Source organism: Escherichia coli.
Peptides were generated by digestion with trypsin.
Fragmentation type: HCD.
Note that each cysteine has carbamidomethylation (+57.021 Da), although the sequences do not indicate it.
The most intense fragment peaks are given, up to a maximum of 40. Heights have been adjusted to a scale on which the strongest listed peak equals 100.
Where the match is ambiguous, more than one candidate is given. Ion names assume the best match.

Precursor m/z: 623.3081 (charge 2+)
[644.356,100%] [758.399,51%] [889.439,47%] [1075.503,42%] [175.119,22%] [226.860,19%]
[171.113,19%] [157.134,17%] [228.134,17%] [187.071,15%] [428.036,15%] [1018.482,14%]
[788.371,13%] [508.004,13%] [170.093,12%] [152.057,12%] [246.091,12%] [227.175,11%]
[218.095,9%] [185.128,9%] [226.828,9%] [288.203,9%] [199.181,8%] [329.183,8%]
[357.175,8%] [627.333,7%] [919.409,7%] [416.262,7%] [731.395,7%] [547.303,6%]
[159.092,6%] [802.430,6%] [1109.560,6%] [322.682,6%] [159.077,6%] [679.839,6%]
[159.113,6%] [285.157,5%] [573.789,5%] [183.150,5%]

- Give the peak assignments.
  175.119,y1 +R
288.203,y2 +L
416.262,y3 +Q
547.303,y4 +M
644.356,y5 +P
322.682,y5²⁺
758.399,y6 +N
889.439,y7 +M
1018.482,y8 +E
1075.503,y9 +G
171.113,b2 +GL
228.134,b3 +G
357.175,b4 +E
627.333,y5-NH3
329.183,a4
159.077,int GE-CO
187.071,int GE
218.095,int MN-CO
246.091,int MN

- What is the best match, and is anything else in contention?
  GLGEMNPMQLR (99%)